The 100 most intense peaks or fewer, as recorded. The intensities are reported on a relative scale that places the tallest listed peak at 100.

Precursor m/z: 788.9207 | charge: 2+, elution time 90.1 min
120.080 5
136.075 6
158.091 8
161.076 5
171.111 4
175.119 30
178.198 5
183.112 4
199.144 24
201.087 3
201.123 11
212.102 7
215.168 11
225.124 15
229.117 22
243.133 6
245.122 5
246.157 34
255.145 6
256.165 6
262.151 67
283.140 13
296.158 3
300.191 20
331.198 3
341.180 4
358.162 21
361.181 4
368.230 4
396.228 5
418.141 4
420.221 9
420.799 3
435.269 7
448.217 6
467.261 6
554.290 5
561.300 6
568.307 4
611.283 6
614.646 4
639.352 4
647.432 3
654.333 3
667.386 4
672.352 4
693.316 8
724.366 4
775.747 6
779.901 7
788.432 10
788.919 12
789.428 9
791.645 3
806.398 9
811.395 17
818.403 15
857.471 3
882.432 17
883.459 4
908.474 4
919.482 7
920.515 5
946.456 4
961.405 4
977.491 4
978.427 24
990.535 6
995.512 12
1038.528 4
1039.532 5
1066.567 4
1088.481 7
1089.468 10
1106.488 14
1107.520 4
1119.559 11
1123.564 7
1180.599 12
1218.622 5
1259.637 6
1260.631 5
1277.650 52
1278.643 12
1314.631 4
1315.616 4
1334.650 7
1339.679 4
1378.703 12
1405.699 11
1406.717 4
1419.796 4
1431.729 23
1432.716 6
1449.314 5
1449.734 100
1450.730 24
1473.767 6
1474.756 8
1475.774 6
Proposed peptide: (me2)-VATPGGALASISFDSR, 0.90
PTMs: dimethylation on the N-terminus
Mass error: +0.7 ppm
Share of listed intensity explained: 53%
Backbone bonds with an ion: 12 of 15
Protein match: Chromatin target of PRMT1 (Chtop, A0AA74KT39)
Protein positions: 2-17
Measured neutral mass: 1575.827 Da
Assigned peaks:
- y1+, 175.119
- y2+, 262.151
- y5+, 611.283
- y6+, 724.366
- y7+, 811.395
- y8+, 882.432
- y9+, 995.512
- y11+, 1123.564
- y12+, 1180.599
- y13+, 1277.650
- y14+, 1378.703
- y15+, 1449.734
- b2+, 199.144
- b3+, 300.191
- y1-NH3+, 158.091
- y2-NH3+, 245.122
- y13-H2O+, 1259.637
- y15-H2O+, 1431.729
- precursor++, 788.919
- SI-H2O internal, 183.112
- SI internal, 201.123
- PGG internal, 212.102
- ALA internal, 256.165
- PGGA internal, 283.140
- PGGALA internal, 467.261
- imm(F), 120.080
- precursor++ 13C, 789.428
- y13-H2O+ 13C, 1260.631
- y13+ 13C, 1278.643
- y15+ 13C, 1450.730

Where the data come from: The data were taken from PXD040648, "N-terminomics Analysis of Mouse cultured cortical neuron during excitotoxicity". Source organism: Mus musculus. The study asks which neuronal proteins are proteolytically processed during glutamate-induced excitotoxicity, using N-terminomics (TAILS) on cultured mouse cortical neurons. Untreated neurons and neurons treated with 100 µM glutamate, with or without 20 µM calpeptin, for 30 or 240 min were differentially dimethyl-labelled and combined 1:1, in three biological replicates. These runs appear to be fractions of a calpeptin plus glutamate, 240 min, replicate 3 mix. The proteins underwent trypsin digestion. Mass spectrometer: LTQ Orbitrap. Fragmentation method: HCD.